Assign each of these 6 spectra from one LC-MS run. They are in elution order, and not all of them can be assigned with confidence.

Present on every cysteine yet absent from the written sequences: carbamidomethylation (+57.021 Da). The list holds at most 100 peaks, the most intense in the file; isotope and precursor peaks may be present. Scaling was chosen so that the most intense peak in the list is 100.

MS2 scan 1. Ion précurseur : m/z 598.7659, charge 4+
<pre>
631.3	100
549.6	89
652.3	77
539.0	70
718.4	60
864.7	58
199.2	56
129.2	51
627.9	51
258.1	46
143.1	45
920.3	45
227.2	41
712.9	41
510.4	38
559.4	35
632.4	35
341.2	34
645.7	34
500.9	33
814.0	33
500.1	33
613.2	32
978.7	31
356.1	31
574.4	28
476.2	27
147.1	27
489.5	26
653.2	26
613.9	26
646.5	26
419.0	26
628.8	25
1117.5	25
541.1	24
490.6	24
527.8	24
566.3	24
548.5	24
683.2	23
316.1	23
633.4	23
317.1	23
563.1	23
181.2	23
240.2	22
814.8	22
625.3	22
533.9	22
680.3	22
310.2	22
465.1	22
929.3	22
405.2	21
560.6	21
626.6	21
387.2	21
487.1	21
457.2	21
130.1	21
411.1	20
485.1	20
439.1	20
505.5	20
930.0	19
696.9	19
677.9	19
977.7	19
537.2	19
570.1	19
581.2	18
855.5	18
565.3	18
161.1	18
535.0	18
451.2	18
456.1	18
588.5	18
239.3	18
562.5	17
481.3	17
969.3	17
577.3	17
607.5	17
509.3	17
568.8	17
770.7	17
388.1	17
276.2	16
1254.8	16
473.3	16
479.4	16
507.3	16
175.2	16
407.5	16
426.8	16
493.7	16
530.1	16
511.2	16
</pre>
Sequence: AADT[+79.9663]PETSDAVHTEQKPEEEK
Match probability: 0.70
Alternatives: AADTPET[+79.9663]SDAVHTEQKPEEEK (0.20); AADTPETS[+79.9663]DAVHTEQKPEEEK (0.10)
Measured neutral mass: 2391.034 Da
Fragment assignments (top candidate): 631.3: y5 | 652.3: y17³⁺ | 864.7: y15²⁺ | 129.2: y1-H2O | 627.9: y10²⁺ | 258.1: b3 | 143.1: b2 | 712.9: y12²⁺ | 559.4: y9²⁺ | 632.4: y5 iso1 | 341.2: b4-H3PO4 | 814.0: y14²⁺ | 574.4: parent-H3PO4⁴⁺ | 147.1: y1 | 1117.5: y9 | 240.2: b3-H2O | 929.3: y16²⁺ | 405.2: y3 | 387.2: y3-H2O | 439.1: b4 | 930.0: b17²⁺ | 977.7: y17²⁺ | 570.1: b11²⁺ | 770.7: y13²⁺ | 276.2: y2 | 1254.8: y10

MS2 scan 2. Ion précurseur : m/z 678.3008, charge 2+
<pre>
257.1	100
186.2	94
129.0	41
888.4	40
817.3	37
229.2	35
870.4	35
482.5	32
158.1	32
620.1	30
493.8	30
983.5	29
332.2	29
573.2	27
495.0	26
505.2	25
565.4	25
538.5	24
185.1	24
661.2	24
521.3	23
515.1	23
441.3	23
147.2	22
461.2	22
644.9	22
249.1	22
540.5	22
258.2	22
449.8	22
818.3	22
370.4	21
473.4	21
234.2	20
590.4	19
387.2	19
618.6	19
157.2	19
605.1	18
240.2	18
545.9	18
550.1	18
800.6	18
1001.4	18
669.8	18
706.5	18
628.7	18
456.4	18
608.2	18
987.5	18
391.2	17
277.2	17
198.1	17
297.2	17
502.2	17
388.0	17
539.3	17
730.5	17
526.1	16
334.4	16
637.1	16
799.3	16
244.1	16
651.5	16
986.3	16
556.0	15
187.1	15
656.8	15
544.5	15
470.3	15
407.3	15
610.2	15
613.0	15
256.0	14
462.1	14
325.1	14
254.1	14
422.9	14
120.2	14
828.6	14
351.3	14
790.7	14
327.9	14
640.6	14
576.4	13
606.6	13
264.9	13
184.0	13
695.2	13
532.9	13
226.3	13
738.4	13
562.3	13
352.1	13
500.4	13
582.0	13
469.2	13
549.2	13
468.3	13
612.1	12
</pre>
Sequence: NAAIASS[+79.9663]AEEANK
Match probability: 0.75
Alternatives: NAAIAS[+79.9663]SAEEANK (0.20)
Measured neutral mass: 1354.587 Da
Fragment assignments (top candidate): 257.1: b3 | 186.2: b2 | 129.0: y1-H2O | 888.4: y9-H3PO4 | 817.3: y8-H3PO4 | 229.2: a3 | 158.1: a2 | 332.2: y3 | 441.3: b5 | 147.2: y1 | 461.2: y4 | 818.3: y8-H3PO4 iso1 | 590.4: y5 | 240.2: b3-NH3 | 1001.4: y10-H3PO4 | 244.1: y2-NH3 | 986.3: y9 | 695.2: b7

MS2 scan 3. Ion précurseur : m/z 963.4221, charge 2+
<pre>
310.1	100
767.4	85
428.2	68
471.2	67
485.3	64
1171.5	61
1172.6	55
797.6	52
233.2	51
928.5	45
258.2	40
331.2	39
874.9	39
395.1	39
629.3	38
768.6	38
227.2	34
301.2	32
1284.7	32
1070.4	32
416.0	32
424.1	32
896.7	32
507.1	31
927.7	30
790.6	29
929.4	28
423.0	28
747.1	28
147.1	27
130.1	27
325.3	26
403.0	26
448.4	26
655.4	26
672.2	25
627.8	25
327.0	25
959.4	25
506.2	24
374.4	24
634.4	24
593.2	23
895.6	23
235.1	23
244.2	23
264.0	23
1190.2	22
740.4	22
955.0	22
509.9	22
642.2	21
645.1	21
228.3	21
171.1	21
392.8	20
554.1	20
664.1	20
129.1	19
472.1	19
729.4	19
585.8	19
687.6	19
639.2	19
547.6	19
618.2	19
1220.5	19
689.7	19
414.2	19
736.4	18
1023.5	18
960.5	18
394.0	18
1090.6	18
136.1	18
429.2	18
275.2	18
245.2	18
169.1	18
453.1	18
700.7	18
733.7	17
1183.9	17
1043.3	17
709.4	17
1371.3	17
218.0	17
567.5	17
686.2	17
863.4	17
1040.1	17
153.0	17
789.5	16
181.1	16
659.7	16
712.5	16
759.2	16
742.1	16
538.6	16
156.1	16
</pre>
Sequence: SM[+15.9949]T[+79.9663]PEITSSEPANGPPSK
Match probability: 0.98
Chemical formula: C76H125N20O34PS | Measured neutral mass: 1924.830 Da
Fragment assignments: 767.4: y8 | 428.2: y4 | 485.3: y5 | 1171.5: y12 | 1172.6: y12 iso1 | 797.6: y16-H3PO4²⁺ | 331.2: y3 | 1284.7: y13 | 1070.4: y11 | 416.0: b3 | 896.7: y9 | 147.1: y1 | 130.1: y1-NH3 | 235.1: b2 | 642.2: b5 | 129.1: y1-H2O | 429.2: y4 iso1

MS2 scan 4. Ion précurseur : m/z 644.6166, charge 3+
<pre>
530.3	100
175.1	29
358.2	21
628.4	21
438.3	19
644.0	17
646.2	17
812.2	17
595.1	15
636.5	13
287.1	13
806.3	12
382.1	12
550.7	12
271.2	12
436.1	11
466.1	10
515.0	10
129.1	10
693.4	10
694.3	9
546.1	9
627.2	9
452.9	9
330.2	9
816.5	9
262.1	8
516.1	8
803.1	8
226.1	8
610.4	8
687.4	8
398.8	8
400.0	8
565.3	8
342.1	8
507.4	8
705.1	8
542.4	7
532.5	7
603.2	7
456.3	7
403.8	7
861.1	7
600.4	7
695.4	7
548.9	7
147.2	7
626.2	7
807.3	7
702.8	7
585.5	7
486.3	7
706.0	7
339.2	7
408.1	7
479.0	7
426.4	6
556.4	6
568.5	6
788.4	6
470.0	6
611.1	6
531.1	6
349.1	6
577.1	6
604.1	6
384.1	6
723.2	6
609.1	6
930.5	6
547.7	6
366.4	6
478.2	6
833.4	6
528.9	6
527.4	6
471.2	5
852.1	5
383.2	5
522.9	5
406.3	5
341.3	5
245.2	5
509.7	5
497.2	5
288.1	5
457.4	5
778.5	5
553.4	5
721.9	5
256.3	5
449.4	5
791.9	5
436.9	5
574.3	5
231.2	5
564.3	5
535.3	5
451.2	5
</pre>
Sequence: IGGTHSGLT[+79.9663]PQS[+79.9663]SISSDK
Match probability: 0.85
Alternatives: IGGTHSGLT[+79.9663]PQSS[+79.9663]ISSDK (0.05)
Chemical formula: C73H124N22O35P2 | Measured neutral mass: 1930.828 Da
Fragment assignments (top candidate): 175.1: y3²⁺ | 636.5: y6 | 806.3: b9-H3PO4 | 436.1: y4 | 515.0: y9²⁺ | 129.1: y1-H2O | 452.9: b9²⁺ | 262.1: y2 | 803.1: y7 | 610.4: b7 | 403.8: b9-H3PO4²⁺ | 147.2: y1 | 807.3: b9-H3PO4 iso1 | 349.1: y3 | 723.2: b8 | 833.4: y8-H3PO4

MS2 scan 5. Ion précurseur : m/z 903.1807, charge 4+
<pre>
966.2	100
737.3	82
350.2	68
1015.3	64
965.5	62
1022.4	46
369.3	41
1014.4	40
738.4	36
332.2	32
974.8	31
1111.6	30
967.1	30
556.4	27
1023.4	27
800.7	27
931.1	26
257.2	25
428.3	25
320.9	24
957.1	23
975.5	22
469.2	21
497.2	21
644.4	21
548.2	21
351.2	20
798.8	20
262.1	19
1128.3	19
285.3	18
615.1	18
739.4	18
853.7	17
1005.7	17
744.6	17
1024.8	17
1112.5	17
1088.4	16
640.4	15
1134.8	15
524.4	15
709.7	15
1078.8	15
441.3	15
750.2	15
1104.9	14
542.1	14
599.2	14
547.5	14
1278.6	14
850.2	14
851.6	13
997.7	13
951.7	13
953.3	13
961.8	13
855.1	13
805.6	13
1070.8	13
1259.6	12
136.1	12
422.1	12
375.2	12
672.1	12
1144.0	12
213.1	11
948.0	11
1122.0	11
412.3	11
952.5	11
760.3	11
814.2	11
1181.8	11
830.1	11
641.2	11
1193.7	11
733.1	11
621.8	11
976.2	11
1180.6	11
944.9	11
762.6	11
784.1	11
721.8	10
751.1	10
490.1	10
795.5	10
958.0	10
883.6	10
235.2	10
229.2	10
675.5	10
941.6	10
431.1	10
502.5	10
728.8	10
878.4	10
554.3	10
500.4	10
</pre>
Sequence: LVHFPDSSNNFLIPAPRGSS[+79.9663]DS[+79.9663]FNLPHQISR
Match probability: 0.40
Alternatives: LVHFPDSSNNFLIPAPRGS[+79.9663]SDS[+79.9663]FNLPHQISR (0.35); LVHFPDSS[+79.9663]NNFLIPAPRGSSDS[+79.9663]FNLPHQISR (0.05); LVHFPDS[+79.9663]SNNFLIPAPRGSSDS[+79.9663]FNLPHQISR (0.05)
Measured neutral mass: 3608.694 Da
Fragment assignments (top candidate): 966.2: y17-H3PO4²⁺ | 737.3: y6 | 350.2: b3 | 1015.3: y17²⁺ | 369.3: y6²⁺ | 738.4: y6 iso1 | 332.2: b3-H2O | 1111.6: y9 | 556.4: b10²⁺ or y9²⁺ | 931.1: y15²⁺ | 320.9: y5²⁺ | 497.2: b4 | 351.2: b3 iso1 | 262.1: y2 | 1112.5: y9 iso1 | 640.4: y5 | 1278.6: y10 | 375.2: y3 | 213.1: b2 | 1180.6: y10-H3PO4

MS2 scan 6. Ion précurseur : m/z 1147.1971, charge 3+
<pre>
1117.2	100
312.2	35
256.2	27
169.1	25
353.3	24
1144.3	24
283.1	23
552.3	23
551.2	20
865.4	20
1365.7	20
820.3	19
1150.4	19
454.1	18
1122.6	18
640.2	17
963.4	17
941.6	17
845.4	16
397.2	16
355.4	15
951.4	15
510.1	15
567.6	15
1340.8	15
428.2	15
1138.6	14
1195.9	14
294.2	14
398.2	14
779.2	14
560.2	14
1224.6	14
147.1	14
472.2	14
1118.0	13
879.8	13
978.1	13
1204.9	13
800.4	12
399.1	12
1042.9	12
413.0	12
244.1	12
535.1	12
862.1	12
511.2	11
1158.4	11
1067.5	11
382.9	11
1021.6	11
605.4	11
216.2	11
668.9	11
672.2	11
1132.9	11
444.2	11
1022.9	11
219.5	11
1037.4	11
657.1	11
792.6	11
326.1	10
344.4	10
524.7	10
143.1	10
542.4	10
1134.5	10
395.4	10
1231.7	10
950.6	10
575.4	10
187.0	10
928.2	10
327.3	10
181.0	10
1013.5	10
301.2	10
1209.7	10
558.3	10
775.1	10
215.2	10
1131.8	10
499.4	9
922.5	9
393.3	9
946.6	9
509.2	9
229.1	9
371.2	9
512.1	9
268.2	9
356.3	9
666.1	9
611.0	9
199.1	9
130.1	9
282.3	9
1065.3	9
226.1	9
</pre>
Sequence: IPAVEYFGGESPVDVQSQVDSSSVS[+79.9663]EDSAVFK
Match probability: 0.60
Alternatives: IPAVEYFGGESPVDVQSQVDSSS[+79.9663]VSEDSAVFK (0.10); IPAVEYFGGESPVDVQSQVDSS[+79.9663]SVSEDSAVFK (0.10); IPAVEYFGGESPVDVQSQVDS[+79.9663]SSVSEDSAVFK (0.05); something else (0.15)
Measured neutral mass: 3438.569 Da
Fragment assignments (top candidate): 551.2: y5 | 820.3: b7 | 1150.4: b11 | 963.4: y9-H3PO4 | 510.1: b5 | 294.2: y2 | 147.1: y1 | 393.3: y3 | 666.1: y6

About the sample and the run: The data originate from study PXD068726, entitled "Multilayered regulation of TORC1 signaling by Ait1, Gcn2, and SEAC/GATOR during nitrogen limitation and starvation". Source organism: Saccharomyces cerevisiae. For digestion, trypsin was used. The mass spectrometer was Orbitrap Fusion Lumos. Fragments were measured at unit resolution, so match them within 0.5 m/z.